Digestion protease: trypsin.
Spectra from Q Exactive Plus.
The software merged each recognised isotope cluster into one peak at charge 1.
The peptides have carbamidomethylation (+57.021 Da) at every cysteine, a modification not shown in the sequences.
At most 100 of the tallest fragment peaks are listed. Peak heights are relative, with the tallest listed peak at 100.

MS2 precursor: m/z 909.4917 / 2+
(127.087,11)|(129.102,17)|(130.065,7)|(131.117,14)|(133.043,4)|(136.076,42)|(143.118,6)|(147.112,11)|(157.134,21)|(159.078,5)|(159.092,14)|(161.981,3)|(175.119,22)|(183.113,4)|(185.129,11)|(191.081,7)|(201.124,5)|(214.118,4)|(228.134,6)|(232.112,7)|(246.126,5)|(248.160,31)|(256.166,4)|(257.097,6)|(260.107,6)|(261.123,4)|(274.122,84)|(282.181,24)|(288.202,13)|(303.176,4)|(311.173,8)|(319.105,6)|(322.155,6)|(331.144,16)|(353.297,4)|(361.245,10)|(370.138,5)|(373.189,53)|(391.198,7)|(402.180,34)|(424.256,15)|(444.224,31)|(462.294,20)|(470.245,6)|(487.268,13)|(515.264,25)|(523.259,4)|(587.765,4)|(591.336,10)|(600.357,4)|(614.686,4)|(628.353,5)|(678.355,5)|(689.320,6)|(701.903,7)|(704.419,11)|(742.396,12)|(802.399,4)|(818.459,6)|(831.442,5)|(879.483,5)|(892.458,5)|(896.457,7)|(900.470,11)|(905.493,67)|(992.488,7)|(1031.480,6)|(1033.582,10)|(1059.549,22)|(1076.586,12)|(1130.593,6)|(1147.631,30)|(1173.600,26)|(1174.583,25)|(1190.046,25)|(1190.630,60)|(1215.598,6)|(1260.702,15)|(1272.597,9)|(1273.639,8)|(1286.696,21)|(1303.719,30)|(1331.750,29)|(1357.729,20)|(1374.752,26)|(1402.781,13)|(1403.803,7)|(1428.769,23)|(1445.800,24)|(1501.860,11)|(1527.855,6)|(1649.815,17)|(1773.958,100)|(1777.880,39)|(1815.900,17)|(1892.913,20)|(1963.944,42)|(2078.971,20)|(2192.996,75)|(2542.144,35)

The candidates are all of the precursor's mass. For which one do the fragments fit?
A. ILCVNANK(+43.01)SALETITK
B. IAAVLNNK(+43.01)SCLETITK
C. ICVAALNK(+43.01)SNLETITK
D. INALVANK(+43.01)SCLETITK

C. Ion types: b and y; matched: 8 for A, 8 for B, 19 for C and 7 for D.

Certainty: 90%
What each peak is: 129.102 y(1)-H2O; 133.043 imm. C(cam); 147.112 y(1); 246.126 a(2); 248.160 y(2); 256.166 internal AAL; 274.122 b(2); 331.144 internal CVA; 361.245 y(3); 373.189 b(3); 402.180 internal CVAA; 444.224 b(4); 462.294 y(4); 487.268 a(5); 515.264 b(5); 591.336 y(5); 600.357 a(6); 628.353 b(6); 704.419 y(6); 742.396 b(7); 818.459 y(7); 896.457 b(8)-NH3; 900.470 prec-H2O++; 905.493 y(8); 1059.549 y(9)-NH3; 1076.586 y(9); 1173.600 y(10)-NH3; 1190.630 y(10); 1286.696 y(11)-NH3; 1303.719 y(11); 1357.729 y(12)-NH3; 1374.752 y(12); 1428.769 y(13)-NH3; 1445.800 y(13); 1527.855 y(14)-NH3